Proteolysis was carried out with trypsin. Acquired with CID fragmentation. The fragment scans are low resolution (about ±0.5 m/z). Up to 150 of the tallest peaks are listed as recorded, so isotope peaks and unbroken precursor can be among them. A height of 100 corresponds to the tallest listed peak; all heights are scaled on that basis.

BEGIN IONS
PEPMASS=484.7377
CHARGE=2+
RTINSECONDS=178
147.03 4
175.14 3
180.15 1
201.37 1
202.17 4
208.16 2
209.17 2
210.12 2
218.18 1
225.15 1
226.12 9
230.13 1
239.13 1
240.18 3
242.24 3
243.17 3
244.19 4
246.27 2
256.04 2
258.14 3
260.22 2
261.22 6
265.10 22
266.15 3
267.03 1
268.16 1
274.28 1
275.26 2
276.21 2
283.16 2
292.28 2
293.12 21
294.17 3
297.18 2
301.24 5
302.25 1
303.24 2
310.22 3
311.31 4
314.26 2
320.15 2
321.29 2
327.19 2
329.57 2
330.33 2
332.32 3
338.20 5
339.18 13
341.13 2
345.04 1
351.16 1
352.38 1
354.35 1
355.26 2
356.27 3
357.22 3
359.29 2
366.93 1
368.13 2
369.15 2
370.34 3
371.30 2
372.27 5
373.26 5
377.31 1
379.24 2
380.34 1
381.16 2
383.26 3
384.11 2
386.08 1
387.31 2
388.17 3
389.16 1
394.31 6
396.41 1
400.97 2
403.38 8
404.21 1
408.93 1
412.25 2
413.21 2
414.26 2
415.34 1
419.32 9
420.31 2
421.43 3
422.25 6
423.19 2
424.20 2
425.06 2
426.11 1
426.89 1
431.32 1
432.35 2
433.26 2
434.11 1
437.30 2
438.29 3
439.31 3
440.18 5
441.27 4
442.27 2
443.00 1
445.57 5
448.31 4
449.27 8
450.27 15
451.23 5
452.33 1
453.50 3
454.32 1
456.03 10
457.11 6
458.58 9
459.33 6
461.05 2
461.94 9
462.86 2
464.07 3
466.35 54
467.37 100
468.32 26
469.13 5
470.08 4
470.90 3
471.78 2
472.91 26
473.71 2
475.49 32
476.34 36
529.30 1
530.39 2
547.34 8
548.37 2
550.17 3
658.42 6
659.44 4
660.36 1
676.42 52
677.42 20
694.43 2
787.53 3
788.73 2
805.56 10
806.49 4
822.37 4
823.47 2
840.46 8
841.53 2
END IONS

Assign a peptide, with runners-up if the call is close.
- YEEQSGKK (99%)

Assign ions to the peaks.
mz,ion
265.10,a(2)
293.12,b(2)
332.32,y(3)
419.32,y(4)
420.31,y(4) iso1
422.25,b(3)
423.19,b(3) iso1
475.49,precursor-H2O++
547.34,y(5)
548.37,y(5) iso1
550.17,b(4)
658.42,y(6)-H2O
676.42,y(6)
677.42,y(6) iso1
805.56,y(7)
806.49,y(7) iso1
822.37,b(7)
823.47,b(7) iso1

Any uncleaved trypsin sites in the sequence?
It contains 1, located after K7.

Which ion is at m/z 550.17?
m/z 550.17 is labelled b(4), which refers to the first 4 residues (YEEQ), charge 1+.

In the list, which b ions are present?
b2, b3, b4 and b7.

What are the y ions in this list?
y3, y4, y5, y6 and y7.